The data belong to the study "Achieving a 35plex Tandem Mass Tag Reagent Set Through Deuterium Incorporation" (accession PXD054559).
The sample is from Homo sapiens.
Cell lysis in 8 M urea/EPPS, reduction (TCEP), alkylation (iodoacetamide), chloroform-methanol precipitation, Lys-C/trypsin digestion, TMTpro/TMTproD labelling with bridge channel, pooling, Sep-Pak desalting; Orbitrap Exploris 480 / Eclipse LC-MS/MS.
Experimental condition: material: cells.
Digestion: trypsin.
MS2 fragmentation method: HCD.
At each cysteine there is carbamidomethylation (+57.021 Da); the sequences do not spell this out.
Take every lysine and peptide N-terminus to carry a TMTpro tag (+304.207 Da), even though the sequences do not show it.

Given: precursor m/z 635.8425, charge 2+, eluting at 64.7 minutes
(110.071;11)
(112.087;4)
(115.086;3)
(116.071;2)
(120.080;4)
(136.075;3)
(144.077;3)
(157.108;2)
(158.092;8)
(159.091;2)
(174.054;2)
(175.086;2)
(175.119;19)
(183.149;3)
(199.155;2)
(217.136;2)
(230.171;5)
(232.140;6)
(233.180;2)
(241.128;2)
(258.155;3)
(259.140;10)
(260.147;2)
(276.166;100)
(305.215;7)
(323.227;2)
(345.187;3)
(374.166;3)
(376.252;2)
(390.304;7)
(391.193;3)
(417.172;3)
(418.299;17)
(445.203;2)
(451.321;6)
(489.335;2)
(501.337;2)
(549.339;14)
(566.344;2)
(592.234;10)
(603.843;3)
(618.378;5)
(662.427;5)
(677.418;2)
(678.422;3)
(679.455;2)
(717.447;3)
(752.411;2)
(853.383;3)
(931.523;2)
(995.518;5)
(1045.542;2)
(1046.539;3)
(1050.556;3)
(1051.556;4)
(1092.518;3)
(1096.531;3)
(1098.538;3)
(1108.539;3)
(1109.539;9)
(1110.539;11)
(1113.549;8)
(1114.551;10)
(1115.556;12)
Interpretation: LMIW[Dioxidation]DTR (0.90)
Theoretical neutral mass: 1269.6712 Da | Intensity explained: 56% | Bonds covered: 6 of 6 | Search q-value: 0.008 | Observed mass: 1269.670 Da | Order not fixed by the main ion series: none
Annotated peaks: 112.09 [immonium R-NH3], 157.11 [y1-H2O], 158.09 [y1-NH3], 159.09 [immonium W], 175.12 [y1], 258.16 [y2-H2O], 259.14 [y2-NH3], 276.17 [y2], 305.22 [whole tag], 374.17 [y3-NH3], 390.30 [a1], 391.19 [y3], 418.30 [b1], 549.34 [b2], 592.23 [y4-NH3], 662.43 [b3], 853.38 [y6], 995.52 [b5]